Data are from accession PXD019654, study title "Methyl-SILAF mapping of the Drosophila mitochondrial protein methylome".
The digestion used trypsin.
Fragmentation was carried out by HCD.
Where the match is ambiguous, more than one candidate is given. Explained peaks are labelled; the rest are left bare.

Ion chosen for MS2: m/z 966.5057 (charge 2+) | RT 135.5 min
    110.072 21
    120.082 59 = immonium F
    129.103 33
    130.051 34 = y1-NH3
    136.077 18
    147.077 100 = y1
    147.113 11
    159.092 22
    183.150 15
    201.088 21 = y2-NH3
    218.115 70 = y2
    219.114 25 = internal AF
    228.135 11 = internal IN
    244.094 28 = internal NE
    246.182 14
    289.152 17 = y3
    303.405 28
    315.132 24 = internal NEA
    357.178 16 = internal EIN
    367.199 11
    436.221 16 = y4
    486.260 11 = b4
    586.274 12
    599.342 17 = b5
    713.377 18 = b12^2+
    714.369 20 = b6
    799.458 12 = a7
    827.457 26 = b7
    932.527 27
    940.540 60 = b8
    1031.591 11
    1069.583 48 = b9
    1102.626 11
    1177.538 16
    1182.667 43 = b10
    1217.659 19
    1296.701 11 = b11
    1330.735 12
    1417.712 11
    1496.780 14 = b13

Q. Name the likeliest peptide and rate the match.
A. KLEDIDLIEINEAFAAQ
Est. probability: 0.99
Also possible: none